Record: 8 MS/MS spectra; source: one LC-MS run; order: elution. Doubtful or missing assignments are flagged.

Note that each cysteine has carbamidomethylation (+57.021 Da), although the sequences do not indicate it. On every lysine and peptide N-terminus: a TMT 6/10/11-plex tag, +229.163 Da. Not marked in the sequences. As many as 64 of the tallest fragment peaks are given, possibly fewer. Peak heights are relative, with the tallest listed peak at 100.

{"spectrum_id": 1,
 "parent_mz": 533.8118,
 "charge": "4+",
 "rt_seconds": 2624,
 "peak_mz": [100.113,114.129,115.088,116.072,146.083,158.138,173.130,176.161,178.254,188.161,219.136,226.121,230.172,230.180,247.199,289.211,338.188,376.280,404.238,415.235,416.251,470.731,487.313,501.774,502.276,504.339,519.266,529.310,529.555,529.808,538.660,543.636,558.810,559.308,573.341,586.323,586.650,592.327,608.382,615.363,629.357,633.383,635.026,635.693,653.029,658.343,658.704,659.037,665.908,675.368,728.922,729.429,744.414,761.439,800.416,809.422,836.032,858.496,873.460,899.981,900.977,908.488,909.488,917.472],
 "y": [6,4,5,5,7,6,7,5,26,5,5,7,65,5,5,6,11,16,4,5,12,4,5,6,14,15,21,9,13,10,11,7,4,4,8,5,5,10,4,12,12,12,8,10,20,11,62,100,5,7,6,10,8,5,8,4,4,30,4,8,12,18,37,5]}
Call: SSDRQNKPQEQK (confidence 99%)
Elemental formula: C81[13C]12H157N24[15N]3O29
What each peak is: whole tag (230.172); a1 (289.211); b4²⁺ (338.188); y1 (376.280); b2 (404.238); y2-NH3 (487.313); y2 (504.339); b3 (519.266); precursor-H2O⁴⁺ (529.310); precursor-NH3⁴⁺ (529.555); precursor-NH3⁴⁺ iso1 (529.808); y9³⁺ (538.660); b10³⁺ (543.636); b11³⁺ (586.323); y6²⁺ (608.382); b7-NH3²⁺ (629.357); y3 (633.383); b4-NH3 (658.343); b4 (675.368); y8²⁺ (729.429); y4-NH3 (744.414); y4 (761.439); y5 (858.496); b6 (917.472)

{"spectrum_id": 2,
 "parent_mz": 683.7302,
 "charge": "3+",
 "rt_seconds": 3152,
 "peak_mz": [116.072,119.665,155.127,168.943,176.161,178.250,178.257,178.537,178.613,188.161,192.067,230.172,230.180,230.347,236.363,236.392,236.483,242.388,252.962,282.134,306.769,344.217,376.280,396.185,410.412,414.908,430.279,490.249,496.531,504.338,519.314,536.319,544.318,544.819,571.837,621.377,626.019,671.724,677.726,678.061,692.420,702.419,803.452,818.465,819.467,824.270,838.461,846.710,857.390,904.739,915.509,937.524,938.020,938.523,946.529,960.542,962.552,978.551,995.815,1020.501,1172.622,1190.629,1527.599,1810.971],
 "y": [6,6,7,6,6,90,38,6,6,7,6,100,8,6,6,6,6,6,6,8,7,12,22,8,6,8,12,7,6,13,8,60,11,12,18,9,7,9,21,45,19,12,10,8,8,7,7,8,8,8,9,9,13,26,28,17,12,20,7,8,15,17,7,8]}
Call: no peptide assigned

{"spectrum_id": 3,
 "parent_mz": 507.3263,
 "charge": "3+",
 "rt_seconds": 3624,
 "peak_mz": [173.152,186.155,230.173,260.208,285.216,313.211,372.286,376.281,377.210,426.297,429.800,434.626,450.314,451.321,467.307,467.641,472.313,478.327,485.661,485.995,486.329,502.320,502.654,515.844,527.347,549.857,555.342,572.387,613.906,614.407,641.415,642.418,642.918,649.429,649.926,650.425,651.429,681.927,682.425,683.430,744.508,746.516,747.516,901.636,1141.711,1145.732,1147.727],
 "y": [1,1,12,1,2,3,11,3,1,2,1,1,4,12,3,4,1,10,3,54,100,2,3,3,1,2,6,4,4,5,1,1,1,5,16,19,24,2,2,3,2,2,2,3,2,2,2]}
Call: M(+15.99)IEPAKK (confidence 90%)
Elemental formula: C60[13C]12H125N12[15N]3O17S
What each peak is: whole tag (230.173); y1 (376.281); b1 (377.210); b2-CH4SO (426.297); y4²⁺ (451.321); precursor-CH4SO³⁺ (485.995); y5²⁺ (515.844); b3-CH4SO (555.342); y6²⁺ (572.387); y4 (901.636)

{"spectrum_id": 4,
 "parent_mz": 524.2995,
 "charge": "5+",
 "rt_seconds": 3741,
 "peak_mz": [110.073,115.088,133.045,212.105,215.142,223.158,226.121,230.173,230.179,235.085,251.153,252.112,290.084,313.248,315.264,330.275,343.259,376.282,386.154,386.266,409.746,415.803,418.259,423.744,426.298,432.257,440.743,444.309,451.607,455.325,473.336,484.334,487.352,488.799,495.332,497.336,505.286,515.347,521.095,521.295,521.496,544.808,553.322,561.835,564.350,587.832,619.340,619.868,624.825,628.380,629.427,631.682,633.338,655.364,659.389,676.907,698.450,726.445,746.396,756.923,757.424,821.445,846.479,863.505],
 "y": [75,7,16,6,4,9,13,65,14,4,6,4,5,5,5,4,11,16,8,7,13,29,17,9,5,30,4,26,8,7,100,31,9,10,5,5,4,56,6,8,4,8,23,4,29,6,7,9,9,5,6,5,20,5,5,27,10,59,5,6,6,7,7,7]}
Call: LTAPNHIECPQCHKPK (confidence 99%)
Elemental formula: C106[13C]12H192N29[15N]3O30S2
What each peak is: imm H (110.073); imm C(cam) (133.045); PN internal (212.105); HI-CO internal (223.158); PQ internal (226.121); whole tag (230.173); HI internal (251.153); NH internal (252.112); EC internal (290.084); a1 (315.264); b1 (343.259); y1 (376.282); CPQ internal (386.154); y3²⁺ (415.803); b6-NH3²⁺ (423.744); b2-H2O (426.298); b6²⁺ (432.257); b2 (444.309); y7³⁺ (451.607); y2-H2O (455.325); y2 (473.336); y4²⁺ (484.334); a3 (487.352); b7²⁺ (488.799); HK internal (495.332); b3-H2O (497.336); b3 (515.347); b8-NH3²⁺ (544.808); b8²⁺ (553.322); y5²⁺ (564.350); y6-NH3²⁺ (619.868); b9-NH3²⁺ (624.825); y6²⁺ (628.380); b9²⁺ (633.338); CHK internal (655.364); y7²⁺ (676.907); a5 (698.450); b5 (726.445); y8²⁺ (756.923); y8²⁺ iso1 (757.424); y9²⁺ (821.445); b6-NH3 (846.479); b6 (863.505)

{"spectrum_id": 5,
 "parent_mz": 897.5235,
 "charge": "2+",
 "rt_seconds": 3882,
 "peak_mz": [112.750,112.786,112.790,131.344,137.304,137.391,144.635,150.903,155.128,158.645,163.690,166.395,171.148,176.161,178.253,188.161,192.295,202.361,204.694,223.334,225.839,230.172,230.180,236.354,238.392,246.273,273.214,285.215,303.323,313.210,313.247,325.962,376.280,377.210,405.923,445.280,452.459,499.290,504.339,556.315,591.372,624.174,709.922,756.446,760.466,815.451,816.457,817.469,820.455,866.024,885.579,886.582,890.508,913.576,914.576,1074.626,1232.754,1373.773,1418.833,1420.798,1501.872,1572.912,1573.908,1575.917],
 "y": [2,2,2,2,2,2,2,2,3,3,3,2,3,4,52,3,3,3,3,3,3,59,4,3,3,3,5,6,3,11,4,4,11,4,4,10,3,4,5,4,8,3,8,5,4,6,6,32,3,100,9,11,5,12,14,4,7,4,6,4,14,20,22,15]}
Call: M(+15.99)WGKPESQK (confidence 90%)
Elemental formula: C72[13C]12H135N16[15N]3O21S
What each peak is: whole tag (230.172); y1 (376.280); b1 (377.210); b2-CH4SO (499.290); y2 (504.339); b3-CH4SO (556.315); y3 (591.372); y5 (817.469); b4-CH4SO (913.576); b5 (1074.626)

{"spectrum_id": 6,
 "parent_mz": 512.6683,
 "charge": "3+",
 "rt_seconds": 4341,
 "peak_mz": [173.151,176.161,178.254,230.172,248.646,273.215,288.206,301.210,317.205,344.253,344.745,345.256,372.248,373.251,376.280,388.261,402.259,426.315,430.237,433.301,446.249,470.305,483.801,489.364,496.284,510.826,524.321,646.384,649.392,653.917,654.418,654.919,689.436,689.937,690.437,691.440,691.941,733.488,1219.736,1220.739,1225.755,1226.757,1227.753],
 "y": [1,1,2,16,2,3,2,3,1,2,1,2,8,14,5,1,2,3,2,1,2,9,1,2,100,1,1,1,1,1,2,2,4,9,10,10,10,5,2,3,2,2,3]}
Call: SEKPFIK (confidence 85%)
Elemental formula: C64[13C]12H125N12[15N]3O17
What each peak is: whole tag (230.172); b1 (317.205); y1 (376.280); b3²⁺ (402.259); b2 (446.249); y2 (489.364); b5²⁺ (524.321); y4 (733.488)

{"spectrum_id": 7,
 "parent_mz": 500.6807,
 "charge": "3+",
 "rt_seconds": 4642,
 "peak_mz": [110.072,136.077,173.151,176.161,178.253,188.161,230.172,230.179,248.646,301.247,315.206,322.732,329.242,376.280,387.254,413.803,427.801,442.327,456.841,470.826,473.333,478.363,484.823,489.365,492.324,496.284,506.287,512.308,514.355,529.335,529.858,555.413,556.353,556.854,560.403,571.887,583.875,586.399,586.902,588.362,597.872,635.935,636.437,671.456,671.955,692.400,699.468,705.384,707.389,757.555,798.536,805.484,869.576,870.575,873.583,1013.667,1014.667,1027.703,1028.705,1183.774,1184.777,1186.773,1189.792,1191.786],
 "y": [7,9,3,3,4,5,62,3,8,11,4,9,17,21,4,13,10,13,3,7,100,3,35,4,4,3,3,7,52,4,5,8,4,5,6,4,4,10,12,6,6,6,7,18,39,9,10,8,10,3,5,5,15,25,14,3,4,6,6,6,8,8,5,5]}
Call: VLLKDPK (confidence 90%)
Elemental formula: C62[13C]12H129N12[15N]3O16
What each peak is: whole tag (230.172); a1 (301.247); b1 (329.242); y1 (376.280); b2 (442.327); b4²⁺ (456.841); y2 (473.333); b5²⁺ (514.355); y5²⁺ (529.858); b3 (555.413); y6²⁺ (586.399); y6²⁺ iso1 (586.902); y3 (588.362); LLKD internal (699.468); b5 (1027.703); b5 iso1 (1028.705)

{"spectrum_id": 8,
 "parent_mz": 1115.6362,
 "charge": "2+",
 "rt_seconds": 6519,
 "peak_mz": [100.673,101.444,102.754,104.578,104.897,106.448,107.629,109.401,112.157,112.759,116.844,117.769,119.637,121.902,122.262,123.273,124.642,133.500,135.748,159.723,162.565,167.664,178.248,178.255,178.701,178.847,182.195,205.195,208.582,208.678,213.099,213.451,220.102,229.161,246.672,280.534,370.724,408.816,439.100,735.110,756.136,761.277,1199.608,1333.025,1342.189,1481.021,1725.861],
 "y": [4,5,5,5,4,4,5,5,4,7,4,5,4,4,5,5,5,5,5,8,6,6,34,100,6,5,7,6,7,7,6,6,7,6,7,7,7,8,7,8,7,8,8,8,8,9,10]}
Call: unknown

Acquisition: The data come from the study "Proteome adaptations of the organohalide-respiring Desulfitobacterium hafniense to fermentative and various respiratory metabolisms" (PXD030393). The specimen is from Desulfitobacterium hafniense DCB-2. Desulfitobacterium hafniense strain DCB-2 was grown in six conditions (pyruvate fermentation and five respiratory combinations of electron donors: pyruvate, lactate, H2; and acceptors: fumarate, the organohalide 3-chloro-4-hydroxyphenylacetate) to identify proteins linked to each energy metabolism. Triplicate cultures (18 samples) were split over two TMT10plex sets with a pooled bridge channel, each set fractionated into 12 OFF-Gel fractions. Sample details: strain: DCB-2; material: cells; extract: OFF-Gel peptide fraction; fraction: 11. Enzyme used for proteolysis: trypsin. The mass spectrometer used was Orbitrap Fusion Lumos, with HCD as the fragmentation method.